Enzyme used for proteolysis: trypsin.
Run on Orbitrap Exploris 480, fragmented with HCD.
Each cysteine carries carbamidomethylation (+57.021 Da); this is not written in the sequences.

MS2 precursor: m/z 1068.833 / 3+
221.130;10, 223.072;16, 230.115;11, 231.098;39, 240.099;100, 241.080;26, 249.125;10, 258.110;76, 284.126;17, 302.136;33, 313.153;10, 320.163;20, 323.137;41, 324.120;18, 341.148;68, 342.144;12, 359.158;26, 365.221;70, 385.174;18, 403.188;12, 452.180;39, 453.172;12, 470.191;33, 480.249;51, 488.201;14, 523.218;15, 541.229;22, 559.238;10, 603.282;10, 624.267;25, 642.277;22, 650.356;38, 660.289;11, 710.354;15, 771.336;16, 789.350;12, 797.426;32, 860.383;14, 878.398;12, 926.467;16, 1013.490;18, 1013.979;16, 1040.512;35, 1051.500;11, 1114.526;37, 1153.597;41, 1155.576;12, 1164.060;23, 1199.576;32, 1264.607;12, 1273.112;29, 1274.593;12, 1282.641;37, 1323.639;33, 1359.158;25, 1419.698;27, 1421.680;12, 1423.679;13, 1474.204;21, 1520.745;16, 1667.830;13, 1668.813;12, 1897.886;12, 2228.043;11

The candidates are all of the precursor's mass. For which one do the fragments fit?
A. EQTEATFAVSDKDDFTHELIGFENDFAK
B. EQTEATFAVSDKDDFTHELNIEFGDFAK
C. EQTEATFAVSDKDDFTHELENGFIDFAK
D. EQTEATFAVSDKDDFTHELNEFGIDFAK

D, i.e. EQTEATFAVSDKDDFTHELNEFGIDFAK. Ion types: b and y; matched: 26 for A, 27 for B, 27 for C and 29 for D.

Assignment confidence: firm
Peak labels: 365.221 (y3), 480.249 (y4), 650.356 (y6), 797.426 (y7), 926.467 (y8), 1040.512 (y9), 1153.597 (y10), 1282.641 (y11), 1419.698 (y12), 710.354 (y12 2+), 1520.745 (y13), 1667.830 (y14), 1897.886 (y16), 1013.490 (y17 2+), 2228.043 (y19), 1114.526 (y19 2+), 1164.060 (y20 2+), 1199.576 (y21 2+), 1273.112 (y22 2+), 1323.639 (y23 2+), 1359.158 (y24 2+), 1423.679 (y25 2+), 1474.204 (y26 2+), 258.110 (b2), 359.158 (b3), 488.201 (b4), 559.238 (b5), 660.289 (b6), 878.398 (b8), 240.099 (b2-H2O), 241.080 (b2-NH3), 341.148 (b3-H2O), 470.191 (b4-H2O), 541.229 (b5-H2O), 642.277 (b6-H2O), 789.350 (b7-H2O), 860.383 (b8-H2O), 230.115 (a2), 221.130 (int TF-CO), 231.098 (int TE), 249.125 (int TF), 284.126 (int TEA-H2O), 302.136 (int TEA), 320.163 (int ATF), 403.188 (int TEAT)